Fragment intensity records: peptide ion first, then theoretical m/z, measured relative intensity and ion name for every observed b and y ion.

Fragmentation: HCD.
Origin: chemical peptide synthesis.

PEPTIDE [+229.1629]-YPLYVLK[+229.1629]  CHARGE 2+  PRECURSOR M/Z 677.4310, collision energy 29
[
(961.628, 100) y6
(393.234, 83) b1
(489.360, 14) y2
(376.276, 12) y1
(588.428, 9) y3
(751.492, 9) y4
(865.502, 9) b5
(766.434, 8) b4
(481.318, 7) y6 2+
(603.370, 6) b3
(978.586, 6) b6
(864.576, 4) y5
(490.286, 2) b2
]

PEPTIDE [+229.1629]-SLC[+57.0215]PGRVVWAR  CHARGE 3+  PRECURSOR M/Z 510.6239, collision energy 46
[
(175.119, 100) y1
(317.202, 70) b1
(430.286, 63) b2
(590.317, 55) b3
(450.750, 40) b6 2+
(531.304, 28) y4
(630.372, 26) y5
(432.235, 23) y3
(246.156, 14) y2
(500.284, 12) b7 2+
(687.370, 10) b4
(744.391, 10) b5
(470.777, 7) y8 2+
(549.818, 7) b8 2+
(1100.578, 6) y9
(678.376, 5) b10 2+
(550.793, 4) y9 2+
(1098.629, 4) b8
(607.335, 3) y10 2+
(642.858, 3) b9 2+
(900.492, 2) b6
(393.740, 1) y6 2+
]

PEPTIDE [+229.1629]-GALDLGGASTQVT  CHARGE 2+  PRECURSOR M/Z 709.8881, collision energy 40
[
(586.340, 100) b4
(813.467, 64) b7
(884.504, 24) b8
(756.445, 23) b6
(699.424, 21) b5
(471.313, 13) b3
(358.229, 12) b2
(971.536, 7) b9
(120.066, 5) y1
(219.134, 4) y2
(287.192, 4) b1
(1072.584, 2) b10
(1200.642, 1) b11
]

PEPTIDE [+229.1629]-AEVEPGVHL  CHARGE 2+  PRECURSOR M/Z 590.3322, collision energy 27
[
(524.785, 100) b8 2+
(269.161, 91) y2
(911.504, 82) b7
(658.361, 53) b4
(522.303, 41) y5
(812.435, 14) b6
(529.318, 5) b3
(368.229, 4) y3
(430.250, 4) b2
(301.207, 2) b1
(750.414, 1) y7
]